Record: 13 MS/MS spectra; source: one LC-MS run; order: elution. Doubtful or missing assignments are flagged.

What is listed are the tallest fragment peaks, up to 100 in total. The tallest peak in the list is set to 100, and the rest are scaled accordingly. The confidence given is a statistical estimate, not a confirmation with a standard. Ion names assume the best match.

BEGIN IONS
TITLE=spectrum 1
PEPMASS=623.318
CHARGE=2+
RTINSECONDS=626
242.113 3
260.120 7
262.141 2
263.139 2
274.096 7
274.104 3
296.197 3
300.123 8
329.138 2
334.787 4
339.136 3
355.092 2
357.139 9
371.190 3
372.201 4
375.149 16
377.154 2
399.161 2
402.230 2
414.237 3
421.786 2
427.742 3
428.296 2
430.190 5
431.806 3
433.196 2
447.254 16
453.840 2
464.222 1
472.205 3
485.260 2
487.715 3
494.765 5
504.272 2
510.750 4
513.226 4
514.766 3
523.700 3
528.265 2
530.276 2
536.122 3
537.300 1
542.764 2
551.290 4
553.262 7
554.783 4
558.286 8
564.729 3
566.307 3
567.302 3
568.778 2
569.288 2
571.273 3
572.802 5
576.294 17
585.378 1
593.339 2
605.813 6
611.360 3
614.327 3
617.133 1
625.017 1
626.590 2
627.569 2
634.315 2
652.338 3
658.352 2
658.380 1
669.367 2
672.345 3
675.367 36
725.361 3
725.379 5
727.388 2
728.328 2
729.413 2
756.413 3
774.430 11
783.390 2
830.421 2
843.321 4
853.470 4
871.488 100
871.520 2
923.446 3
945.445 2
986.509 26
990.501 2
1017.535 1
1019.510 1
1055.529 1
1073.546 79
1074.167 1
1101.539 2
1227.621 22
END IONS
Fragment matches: 262.141 = y_2 +DK | 447.254 = y_3 +K[Carbamidomethyl] | 576.294 = y_4 +E | 675.367 = y_5 +V | 774.430 = y_6 +V | 871.488 = y_7 +P | 986.509 = y_8 +D | 1073.546 = y_9 +S | 572.802 = y_10++ +A | 260.120 = b_3 +TAS | 375.149 = b_4 +D | 472.205 = b_5 +P | 571.273 = b_6 +V | 558.286 = y_4-H2O | 658.352 = y_5-NH3 | 756.413 = y_6-H2O | 853.470 = y_7-H2O | 427.742 = y_7-NH3++ | 1055.529 = y_9-H2O | 528.265 = y_9-H2O++ | 242.113 = b_3-H2O | 357.139 = b_4-H2O | 553.262 = b_6-H2O | 652.338 = b_7-H2O | 274.104 = ASD internal | 296.197 = PVV internal | 414.237 = VEK[Carbamidomethyl] internal | 430.190 = EK[Carbamidomethyl]D internal | 725.379 = PVVEK[Carbamidomethyl]D internal
Top candidate: TASDPVVEK[Carbamidomethyl]DK
Conf.: 75%

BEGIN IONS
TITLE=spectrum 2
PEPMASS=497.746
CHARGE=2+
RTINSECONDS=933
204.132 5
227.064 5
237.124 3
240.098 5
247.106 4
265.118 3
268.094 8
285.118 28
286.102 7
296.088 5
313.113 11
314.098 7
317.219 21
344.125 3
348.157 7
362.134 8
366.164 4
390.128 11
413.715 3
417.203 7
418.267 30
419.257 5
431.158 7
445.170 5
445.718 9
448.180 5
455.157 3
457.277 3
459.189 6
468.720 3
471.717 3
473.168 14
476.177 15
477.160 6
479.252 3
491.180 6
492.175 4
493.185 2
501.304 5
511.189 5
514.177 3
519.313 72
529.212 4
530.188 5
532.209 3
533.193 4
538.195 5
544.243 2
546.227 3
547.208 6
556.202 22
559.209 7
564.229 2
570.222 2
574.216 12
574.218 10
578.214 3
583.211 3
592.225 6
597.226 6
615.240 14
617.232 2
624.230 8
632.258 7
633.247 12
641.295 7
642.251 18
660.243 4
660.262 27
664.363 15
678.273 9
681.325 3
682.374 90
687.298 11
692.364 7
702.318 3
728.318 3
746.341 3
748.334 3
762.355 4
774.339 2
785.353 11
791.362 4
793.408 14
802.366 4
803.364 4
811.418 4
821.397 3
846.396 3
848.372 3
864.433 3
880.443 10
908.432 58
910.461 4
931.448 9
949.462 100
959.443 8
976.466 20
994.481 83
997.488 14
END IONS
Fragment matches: 204.132 = y_2 +GK | 317.219 = y_3 +I | 418.267 = y_4 +T | 519.313 = y_5 +T | 682.374 = y_6 +Y | 811.418 = y_7 +E | 880.443 = y_8 +S[Dehydrated] | 313.113 = b_3 +NS[Dehydrated]E | 476.177 = b_4 +Y | 678.273 = b_6 +TT | 791.362 = b_7 +I | 848.372 = b_8 +G | 501.304 = y_5-H2O | 664.363 = y_6-H2O | 793.408 = y_7-H2O | 296.088 = b_3-NH3 | 559.209 = b_5-H2O | 660.262 = b_6-H2O | 774.339 = b_7-NH3 | 285.118 = a_3 | 448.180 = a_4 | 994.481 = precursor | 344.125 = S[Dehydrated]EY-H2O internal | 348.157 = YTT-H2O internal | 362.134 = S[Dehydrated]EY internal | 366.164 = YTT internal | 479.252 = YTTI internal
Top candidate: NS[Dehydrated]EYTTIGK
Conf.: 75%
Not ruled out: NSE[Dehydrated]YTTIGK - 10%
These differ only in where the modification sits.

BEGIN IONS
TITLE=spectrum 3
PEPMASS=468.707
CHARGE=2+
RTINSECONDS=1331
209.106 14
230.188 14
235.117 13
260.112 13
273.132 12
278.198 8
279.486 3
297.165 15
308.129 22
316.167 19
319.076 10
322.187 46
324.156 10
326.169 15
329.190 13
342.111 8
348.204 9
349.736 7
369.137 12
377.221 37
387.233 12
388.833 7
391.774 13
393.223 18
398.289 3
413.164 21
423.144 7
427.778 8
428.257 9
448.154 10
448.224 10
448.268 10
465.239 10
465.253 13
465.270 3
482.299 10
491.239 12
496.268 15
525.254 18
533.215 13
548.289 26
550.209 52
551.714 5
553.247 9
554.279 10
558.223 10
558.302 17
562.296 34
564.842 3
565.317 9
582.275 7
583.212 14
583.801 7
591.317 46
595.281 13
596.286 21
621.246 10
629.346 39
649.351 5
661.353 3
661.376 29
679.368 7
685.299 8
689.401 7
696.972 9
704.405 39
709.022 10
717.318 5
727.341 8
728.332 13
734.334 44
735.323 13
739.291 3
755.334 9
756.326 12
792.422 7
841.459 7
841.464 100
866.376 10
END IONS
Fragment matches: 342.111 = y_2 +C[Carbamidomethyl]Y | 550.209 = y_4 +HA | 621.246 = y_5 +A | 734.334 = y_6 +L | 316.167 = b_3 +AML | 755.334 = b_7 | 727.341 = a_7
Top candidate: AMLAHAC[Carbamidomethyl]Y
Conf.: 70%

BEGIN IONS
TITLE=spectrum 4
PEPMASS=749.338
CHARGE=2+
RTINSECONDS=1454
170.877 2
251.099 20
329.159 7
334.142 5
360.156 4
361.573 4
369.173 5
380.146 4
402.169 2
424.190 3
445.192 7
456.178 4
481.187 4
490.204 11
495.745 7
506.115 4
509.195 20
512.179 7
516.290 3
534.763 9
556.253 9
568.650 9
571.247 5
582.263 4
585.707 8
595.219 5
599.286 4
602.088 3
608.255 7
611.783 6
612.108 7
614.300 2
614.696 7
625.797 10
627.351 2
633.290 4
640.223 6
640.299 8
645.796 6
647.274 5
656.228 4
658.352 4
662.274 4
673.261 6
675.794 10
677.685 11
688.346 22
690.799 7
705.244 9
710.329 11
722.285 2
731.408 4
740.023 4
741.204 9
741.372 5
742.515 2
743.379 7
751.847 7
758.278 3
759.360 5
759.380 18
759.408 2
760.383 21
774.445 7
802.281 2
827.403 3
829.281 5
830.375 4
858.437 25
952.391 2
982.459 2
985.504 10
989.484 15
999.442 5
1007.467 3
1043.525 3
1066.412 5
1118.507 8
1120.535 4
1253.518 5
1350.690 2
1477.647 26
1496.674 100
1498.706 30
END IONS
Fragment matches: 688.346 = y_6 | 759.380 = y_7 +A | 858.437 = y_8 +V | 989.484 = y_9 +M | 1118.507 = y_10 +E | 251.099 = b_2 +SY | 380.146 = b_3 +E | 509.195 = b_4 +E | 640.223 = b_5 +M | 599.286 = y_5-H2O | 741.372 = y_7-H2O | 360.156 = EMV internal
Top candidate: SYEEMVAAQENAR
Conf.: 99%

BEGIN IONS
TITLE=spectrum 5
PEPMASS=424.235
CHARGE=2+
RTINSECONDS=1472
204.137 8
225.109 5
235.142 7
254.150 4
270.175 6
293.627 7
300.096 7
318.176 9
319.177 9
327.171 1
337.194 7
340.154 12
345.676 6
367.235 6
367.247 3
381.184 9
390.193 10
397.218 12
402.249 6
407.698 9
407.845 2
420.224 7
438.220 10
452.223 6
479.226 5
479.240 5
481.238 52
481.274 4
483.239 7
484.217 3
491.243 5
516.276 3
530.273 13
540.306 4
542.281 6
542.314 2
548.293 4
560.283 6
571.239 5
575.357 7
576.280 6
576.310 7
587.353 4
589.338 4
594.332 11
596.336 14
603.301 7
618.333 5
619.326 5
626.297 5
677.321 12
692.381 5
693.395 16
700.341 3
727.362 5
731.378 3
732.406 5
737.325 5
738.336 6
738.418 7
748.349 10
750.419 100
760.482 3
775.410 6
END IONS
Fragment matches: 204.137 = y_2 +GK | 318.176 = y_4 +GG | 481.238 = y_5 +Y | 594.332 = y_6 +L | 693.395 = y_7 +V | 750.419 = y_8 +G | 254.150 = b_3 +PGV | 367.235 = b_4 +L
Top candidate: PGVLYGGGK
Conf.: 99%

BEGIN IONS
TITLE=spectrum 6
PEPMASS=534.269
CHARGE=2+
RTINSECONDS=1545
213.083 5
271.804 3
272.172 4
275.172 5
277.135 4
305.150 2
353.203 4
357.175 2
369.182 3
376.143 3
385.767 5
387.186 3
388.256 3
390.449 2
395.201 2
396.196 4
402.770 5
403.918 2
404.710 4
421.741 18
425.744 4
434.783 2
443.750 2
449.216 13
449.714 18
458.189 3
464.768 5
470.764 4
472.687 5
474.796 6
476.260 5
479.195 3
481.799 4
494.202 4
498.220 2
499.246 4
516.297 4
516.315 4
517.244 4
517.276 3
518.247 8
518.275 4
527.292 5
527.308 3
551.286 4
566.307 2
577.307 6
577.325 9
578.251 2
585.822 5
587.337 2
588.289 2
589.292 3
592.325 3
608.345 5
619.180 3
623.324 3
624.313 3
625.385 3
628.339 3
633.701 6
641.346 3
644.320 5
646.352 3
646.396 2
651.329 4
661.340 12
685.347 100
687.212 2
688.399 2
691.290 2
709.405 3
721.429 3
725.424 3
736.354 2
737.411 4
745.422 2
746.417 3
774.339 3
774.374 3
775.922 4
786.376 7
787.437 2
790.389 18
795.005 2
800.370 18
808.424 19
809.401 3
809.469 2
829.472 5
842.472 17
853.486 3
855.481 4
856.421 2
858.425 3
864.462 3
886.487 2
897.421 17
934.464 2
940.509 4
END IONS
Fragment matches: 272.172 = y_2 +PR | 588.289 = y_5 +AMN | 685.347 = y_6 +P | 800.370 = y_7 +D | 897.421 = y_8 +P | 449.216 = y_8++ | 551.286 = b_6 | 369.182 = y_3-NH3 | 499.246 = y_4-H2O
Top candidate: GLPDPAMNPR
Conf.: 99%

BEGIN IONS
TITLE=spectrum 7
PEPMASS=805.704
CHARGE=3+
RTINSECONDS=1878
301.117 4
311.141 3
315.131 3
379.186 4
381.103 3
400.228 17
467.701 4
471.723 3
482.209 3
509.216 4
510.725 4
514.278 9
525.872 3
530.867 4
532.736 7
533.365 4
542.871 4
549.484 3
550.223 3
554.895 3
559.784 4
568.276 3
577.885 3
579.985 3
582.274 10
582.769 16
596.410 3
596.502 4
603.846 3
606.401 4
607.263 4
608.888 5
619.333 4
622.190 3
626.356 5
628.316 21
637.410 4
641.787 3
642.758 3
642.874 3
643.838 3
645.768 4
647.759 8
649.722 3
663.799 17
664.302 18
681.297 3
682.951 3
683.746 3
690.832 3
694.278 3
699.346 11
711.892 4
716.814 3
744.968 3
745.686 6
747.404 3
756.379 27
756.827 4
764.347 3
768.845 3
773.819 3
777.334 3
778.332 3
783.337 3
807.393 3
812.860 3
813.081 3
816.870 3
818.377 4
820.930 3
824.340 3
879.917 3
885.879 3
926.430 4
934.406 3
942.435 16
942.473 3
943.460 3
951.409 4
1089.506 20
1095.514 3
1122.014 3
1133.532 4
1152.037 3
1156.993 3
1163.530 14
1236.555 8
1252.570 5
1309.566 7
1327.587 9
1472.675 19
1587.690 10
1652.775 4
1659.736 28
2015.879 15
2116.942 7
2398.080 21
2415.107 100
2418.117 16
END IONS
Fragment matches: 400.228 = y_3 +PQR | 514.278 = y_4 +N | 628.316 = y_5 +N | 699.346 = y_6 +A | 756.379 = y_7 +G | 942.435 = y_9 +DA | 471.723 = y_9++ | 1089.506 = y_10 +F | 1252.570 = y_11 +Y | 482.209 = b_8++ | 532.736 = b_9++ +T | 1163.530 = b_10 +V | 582.274 = b_10++ | 663.799 = b_11++ +Y | 1659.736 = b_14 +FDA | 951.409 = b_17++ +GAN | 2015.879 = b_18 +N | 1309.566 = b_11-NH3 | 885.879 = b_16-NH3++ | 2415.107 = precursor | 315.131 = DAGA internal | 550.223 = YDRD internal | 664.302 = b_11++ isotope
Top candidate: LN[Deamidated]ANYDRDTVYFDAGANNPQR
Conf.: 50%
Not ruled out: LNAN[Deamidated]YDRDTVYFDAGANNPQR - 40%
These differ only in where the modification sits.

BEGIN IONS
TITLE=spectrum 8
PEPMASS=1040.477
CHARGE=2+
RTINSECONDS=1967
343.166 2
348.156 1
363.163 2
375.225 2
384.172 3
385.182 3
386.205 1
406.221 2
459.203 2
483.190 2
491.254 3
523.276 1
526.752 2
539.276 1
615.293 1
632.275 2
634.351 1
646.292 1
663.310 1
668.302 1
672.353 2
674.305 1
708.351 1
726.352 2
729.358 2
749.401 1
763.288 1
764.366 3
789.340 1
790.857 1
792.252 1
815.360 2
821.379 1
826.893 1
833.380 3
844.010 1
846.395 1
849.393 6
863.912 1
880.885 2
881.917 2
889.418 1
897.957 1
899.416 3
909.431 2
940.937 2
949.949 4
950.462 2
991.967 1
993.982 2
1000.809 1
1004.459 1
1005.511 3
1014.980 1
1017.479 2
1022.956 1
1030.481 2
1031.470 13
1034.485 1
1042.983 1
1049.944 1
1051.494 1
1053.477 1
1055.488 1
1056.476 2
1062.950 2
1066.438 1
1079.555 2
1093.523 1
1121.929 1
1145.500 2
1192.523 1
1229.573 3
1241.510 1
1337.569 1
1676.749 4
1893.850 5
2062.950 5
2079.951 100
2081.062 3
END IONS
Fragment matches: 384.172 = y_3 +TTY | 889.418 = y_7 | 1004.459 = y_8 +D | 1229.573 = y_10 +PQ | 615.293 = y_10++ | 1893.850 = y_18 | 663.310 = b_8 | 764.366 = b_9 +T | 899.416 = b_18++ | 949.949 = b_19++ +T | 708.351 = y_6-H2O | 833.380 = b_10-H2O | 1337.569 = b_14-NH3 | 790.857 = b_16-NH3++ | 940.937 = b_19-H2O++ | 1031.470 = precursor-H2O++ | 2079.951 = precursor
Top candidate: VSFAGGGSTSPQDYKDVTTY
Conf.: 90%

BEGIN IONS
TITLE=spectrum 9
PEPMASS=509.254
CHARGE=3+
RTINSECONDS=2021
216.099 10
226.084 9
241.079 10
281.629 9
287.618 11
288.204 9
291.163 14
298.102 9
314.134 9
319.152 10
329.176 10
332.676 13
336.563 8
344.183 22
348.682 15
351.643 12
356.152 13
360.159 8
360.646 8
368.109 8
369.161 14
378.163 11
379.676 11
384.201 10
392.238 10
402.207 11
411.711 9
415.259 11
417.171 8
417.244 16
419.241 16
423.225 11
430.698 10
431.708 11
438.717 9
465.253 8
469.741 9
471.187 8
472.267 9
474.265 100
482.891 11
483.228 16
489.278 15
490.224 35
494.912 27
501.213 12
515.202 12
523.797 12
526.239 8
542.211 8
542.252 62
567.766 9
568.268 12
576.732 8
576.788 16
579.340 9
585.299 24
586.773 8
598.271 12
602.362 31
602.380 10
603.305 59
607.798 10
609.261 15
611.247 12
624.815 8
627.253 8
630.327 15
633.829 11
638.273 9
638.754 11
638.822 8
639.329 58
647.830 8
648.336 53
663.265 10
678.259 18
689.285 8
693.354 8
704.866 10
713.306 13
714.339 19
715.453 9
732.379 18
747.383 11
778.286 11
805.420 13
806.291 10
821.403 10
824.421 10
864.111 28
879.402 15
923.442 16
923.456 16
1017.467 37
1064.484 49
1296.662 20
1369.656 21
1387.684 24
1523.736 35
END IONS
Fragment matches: 288.204 = y_2 +IR | 417.244 = y_3 +E | 474.265 = y_4 +G | 314.134 = y_5++ +E[Cation:Al] | 378.163 = y_6++ +Q | 542.252 = y_9++ +SQL | 648.336 = y_11++ +LV | 344.183 = b_3 +TEL | 609.261 = y_5-H2O | 369.161 = y_6-H2O++ | 490.224 = y_8-NH3++ | 639.329 = y_11-H2O++
Top candidate: TELVSQLQEGEIR + an aluminium ion in place of three protons (+23.958 Da) (site open)
Conf.: 90%

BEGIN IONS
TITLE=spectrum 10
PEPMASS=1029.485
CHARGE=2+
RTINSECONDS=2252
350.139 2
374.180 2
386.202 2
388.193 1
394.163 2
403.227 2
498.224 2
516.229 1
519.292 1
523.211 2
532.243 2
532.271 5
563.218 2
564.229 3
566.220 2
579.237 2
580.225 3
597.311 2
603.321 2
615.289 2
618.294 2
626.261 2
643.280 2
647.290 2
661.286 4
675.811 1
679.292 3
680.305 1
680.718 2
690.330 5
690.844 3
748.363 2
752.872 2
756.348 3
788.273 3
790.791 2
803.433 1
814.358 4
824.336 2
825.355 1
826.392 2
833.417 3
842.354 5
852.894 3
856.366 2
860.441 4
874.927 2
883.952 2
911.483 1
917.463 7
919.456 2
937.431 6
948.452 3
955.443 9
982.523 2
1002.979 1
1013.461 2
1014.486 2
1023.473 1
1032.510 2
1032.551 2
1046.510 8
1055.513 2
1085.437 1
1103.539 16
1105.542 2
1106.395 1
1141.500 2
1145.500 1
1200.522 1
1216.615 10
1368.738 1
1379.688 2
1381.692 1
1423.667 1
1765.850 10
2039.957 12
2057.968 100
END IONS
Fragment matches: 403.227 = y_3 +EVR | 532.271 = y_4 +E | 603.321 = y_5 +A | 690.330 = y_6 +S | 803.433 = y_7 +L | 860.441 = y_8 +G | 917.463 = y_9 +G | 1046.510 = y_10 +E | 1103.539 = y_11 +G | 1216.615 = y_12 +L | 1379.688 = y_13 +Y | 1765.850 = y_17 | 394.163 = b_3 +YET | 523.211 = b_4 +E | 580.225 = b_5 +G | 679.292 = b_6 +V | 842.354 = b_7 +Y | 955.443 = b_8 +L | 1141.500 = b_10 +GE | 386.202 = y_3-NH3 | 874.927 = y_17-NH3++ | 661.286 = b_6-H2O | 824.336 = b_7-H2O | 937.431 = b_8-H2O | 814.358 = a_7 | 2057.968 = precursor
Top candidate: YETEGVYLGEGGLSAEEVR
Conf.: 99%

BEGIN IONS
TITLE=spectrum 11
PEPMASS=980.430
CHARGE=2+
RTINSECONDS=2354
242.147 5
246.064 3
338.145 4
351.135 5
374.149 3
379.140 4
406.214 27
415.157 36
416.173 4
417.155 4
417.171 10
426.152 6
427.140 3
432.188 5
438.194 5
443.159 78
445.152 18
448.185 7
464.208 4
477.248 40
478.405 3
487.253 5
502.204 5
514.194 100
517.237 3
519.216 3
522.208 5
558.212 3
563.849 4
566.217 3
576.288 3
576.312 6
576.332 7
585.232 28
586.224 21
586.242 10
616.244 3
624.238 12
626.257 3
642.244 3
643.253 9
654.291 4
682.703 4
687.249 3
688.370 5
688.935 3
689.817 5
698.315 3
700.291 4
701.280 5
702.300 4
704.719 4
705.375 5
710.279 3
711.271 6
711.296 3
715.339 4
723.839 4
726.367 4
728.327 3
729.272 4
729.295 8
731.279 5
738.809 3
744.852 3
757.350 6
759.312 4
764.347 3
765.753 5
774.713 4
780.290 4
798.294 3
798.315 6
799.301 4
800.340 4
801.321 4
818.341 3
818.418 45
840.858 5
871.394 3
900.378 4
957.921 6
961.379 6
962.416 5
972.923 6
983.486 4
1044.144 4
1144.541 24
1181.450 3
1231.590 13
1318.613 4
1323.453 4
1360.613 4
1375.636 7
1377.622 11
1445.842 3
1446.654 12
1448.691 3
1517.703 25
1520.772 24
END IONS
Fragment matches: 406.214 = y_4 | 477.248 = y_5 +A | 576.312 = y_6 +V | 818.418 = y_9 +GGQ | 1144.541 = y_11 +YY | 1231.590 = y_12 +S | 1318.613 = y_13 +S | 1375.636 = y_14 +G | 1446.654 = y_15 +A | 723.839 = y_15++ | 1517.703 = y_16 +A | 443.159 = b_4 | 514.194 = b_5 +A | 585.232 = b_6 +A | 642.244 = b_7 +G | 729.295 = b_8 +S | 624.238 = b_7-H2O | 711.271 = b_8-H2O | 798.315 = b_9-H2O | 961.379 = b_10-H2O | 1181.450 = b_12-H2O | 242.147 = GIA internal
Top candidate: C[Pyro-carbamidomethyl]EGIAAGSSYYGGQVAGMAK
Conf.: 70%

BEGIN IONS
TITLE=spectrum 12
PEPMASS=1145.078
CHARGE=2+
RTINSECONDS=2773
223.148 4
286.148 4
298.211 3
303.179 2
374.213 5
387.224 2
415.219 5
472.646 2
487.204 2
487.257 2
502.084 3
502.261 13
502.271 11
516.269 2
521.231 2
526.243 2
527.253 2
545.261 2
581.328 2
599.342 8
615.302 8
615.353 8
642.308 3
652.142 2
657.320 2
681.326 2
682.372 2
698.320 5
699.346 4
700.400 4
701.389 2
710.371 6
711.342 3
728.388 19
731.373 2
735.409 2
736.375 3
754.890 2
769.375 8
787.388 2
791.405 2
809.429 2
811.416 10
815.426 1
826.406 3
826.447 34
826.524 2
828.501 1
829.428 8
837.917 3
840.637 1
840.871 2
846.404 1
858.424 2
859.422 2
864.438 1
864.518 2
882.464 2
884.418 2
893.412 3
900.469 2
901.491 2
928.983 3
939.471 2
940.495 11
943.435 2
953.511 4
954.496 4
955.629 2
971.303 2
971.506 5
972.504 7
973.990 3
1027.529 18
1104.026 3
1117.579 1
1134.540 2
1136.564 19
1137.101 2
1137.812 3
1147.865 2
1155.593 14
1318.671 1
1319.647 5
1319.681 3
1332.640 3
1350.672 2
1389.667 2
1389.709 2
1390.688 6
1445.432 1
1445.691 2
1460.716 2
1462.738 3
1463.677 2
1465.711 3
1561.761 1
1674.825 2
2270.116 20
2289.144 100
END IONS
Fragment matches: 303.179 = y_2 +QR | 374.213 = y_3 +A | 502.271 = y_4 +Q | 615.353 = y_5 +I | 826.447 = y_7 +PN | 940.495 = y_8 +N | 1027.529 = y_9 +S | 1155.593 = y_10 +Q | 1318.671 = y_11 +Y | 1389.667 = y_12 +A | 1460.716 = y_13 +A | 1561.761 = y_14 +T | 837.917 = y_15++ +I | 415.219 = b_4 | 615.302 = b_6 +EA | 728.388 = b_7 +I | 829.428 = b_8 +T | 900.469 = b_9 +A | 971.506 = b_10 +A | 1463.677 = b_14 | 1674.825 = b_16 +PN | 286.148 = y_2-NH3 | 809.429 = y_7-NH3 | 864.438 = y_16-H2O++ | 928.983 = y_17-H2O++ | 526.243 = b_5-H2O | 710.371 = b_7-H2O | 811.416 = b_8-H2O | 882.464 = b_9-H2O | 953.511 = b_10-H2O | 1332.640 = b_13-NH3 | 1445.691 = b_14-H2O | 387.224 = a_4 | 1136.564 = precursor-NH3++ | 2289.144 = precursor
Top candidate: ETLAEAITAAYQSNPNIQAQR
Conf.: 99%

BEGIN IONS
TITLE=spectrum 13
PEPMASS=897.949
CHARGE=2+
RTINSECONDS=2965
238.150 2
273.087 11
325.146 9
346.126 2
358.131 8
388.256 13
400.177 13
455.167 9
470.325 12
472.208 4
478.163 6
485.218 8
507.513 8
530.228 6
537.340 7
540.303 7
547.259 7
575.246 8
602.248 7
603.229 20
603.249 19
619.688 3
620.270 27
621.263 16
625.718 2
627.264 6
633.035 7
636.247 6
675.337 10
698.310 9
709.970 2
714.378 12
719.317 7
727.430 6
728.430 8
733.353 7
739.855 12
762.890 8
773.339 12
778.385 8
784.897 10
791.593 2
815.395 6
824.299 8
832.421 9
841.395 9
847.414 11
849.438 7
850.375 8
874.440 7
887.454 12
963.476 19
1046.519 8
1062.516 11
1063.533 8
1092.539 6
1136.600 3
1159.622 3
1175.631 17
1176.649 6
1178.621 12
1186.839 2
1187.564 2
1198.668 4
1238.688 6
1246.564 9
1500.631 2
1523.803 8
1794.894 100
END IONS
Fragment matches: 388.256 = y_4 | 849.438 = y_8 | 963.476 = y_9 +N | 1175.631 = y_11 +LV | 620.270 = b_6 | 733.353 = b_7 +L | 832.421 = b_8 +V | 815.395 = b_8-NH3 | 1794.894 = precursor
Top candidate: GYN[Deamidated]GNILVNAMC[Carbamidomethyl]VGLAK
Conf.: 80%
Not ruled out: GYNGN[Deamidated]ILVNAMC[Carbamidomethyl]VGLAK - 5%
These differ only in where the modification sits.

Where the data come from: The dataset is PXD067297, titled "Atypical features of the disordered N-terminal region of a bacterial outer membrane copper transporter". The biological source of the sample is Caulobacter vibrioides NA1000. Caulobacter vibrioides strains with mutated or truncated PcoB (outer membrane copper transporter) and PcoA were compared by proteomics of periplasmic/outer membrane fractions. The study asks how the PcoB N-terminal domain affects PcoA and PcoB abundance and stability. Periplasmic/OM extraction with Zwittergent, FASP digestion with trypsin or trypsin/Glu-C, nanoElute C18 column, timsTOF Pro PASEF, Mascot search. Experimental condition: strain: NA1000; medium: PYE. Proteins were subjected to digestion with trypsin. What were the spectra measured on? timsTOF Pro.